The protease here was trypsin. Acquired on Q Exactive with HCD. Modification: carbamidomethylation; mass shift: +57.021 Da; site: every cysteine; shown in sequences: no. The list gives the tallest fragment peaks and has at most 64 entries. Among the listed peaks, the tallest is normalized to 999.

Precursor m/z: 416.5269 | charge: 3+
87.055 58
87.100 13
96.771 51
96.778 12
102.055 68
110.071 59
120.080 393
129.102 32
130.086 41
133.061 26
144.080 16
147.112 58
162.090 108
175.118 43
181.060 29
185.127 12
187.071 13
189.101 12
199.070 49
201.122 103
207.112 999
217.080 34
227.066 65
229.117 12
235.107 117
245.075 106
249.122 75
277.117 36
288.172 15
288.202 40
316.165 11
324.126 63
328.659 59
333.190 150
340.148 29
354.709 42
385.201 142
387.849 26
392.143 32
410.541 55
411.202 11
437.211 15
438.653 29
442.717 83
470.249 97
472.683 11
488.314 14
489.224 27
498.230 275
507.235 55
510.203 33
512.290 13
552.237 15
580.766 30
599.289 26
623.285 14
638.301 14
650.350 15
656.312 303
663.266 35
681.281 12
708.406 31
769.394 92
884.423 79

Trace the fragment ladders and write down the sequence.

The precursor is at m/z 416.5269, its charge is 3+, and its neutral mass is 1246.559 Da.

y series read C-terminus first; origin at water plus a proton (19.018):
y1 147.112: +128.094 = K
y2 333.190: +186.078 = W
y3 470.249: +137.059 = H
y4 599.289: +129.040 = E
y5 656.312: +57.023 = G
y6 769.394: +113.082 = L/I
y7 884.423: +115.029 = D
Step from the last y ion to MH+: 363.14 = an open gap

Putting the steps together: [363.14 Da]DLGEHWK. This is not a full sequence. Each L may be isoleucine.

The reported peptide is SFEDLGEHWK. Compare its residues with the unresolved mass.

Gap 363.14 -> SFE (363.143)
Calculated mass 1246.562 Da; observed 1246.559 Da.

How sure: 0.99
Fragment matches:
ion	m/z
immonium E	102.055
immonium H	110.071
immonium F	120.080
y1-18	129.102
y1-17	130.086
y1	147.112
int. GE	187.071
int. DL-28	201.122
a2	207.112
int. ED-28	217.080
int. ED-18	227.066
int. DL	229.117
b2	235.107
int. ED	245.075
int. FE-28	249.122
int. FE	277.117
y2-17	316.165
int. GEH	324.126
y5(2+)	328.659
y2	333.190
y6(2+)	385.201
int. FED	392.143
int. LGEH	437.211
y7(2+)	442.717
y3	470.249
y8-18(2+)	498.230
y8(2+)	507.235
int. GEHW	510.203
y9(2+)	580.766
y4	599.289
y5-18	638.301
y5	656.312
y6	769.394
y7	884.423